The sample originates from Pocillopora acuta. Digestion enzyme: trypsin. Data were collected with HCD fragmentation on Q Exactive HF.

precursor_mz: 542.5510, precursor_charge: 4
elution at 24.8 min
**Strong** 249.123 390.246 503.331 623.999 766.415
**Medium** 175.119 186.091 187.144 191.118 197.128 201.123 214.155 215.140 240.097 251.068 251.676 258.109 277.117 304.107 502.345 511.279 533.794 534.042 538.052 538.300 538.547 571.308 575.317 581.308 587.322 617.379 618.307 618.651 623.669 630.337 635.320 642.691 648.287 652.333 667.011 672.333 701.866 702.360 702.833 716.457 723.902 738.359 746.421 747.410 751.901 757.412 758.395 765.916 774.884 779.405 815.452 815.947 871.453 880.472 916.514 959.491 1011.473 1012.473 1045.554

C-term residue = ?
Arginine (R)

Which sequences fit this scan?
1. QLTIHQSSVKEAENVLSKR	0.99

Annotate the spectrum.
y_4 (503.331), y_3 (390.246), y_1 (175.119), precursor-NH3 4+ (538.300), b_16-H2O 2+ (880.472), y_15 3+ (571.308), precursor-NH3 4+ isotope (538.547), y_10 2+ (587.322), precursor-H2O 4+ (538.052), a_2 (214.155), y_13 2+ (723.902), y_17 3+ (642.691), y_8 (916.514), b_14-NH3 2+ (774.884), y_14-NH3 2+ (779.405), y_9 (1045.554)

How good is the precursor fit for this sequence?
Against the calculated m/z of 542.5512, the error is -0.4 ppm.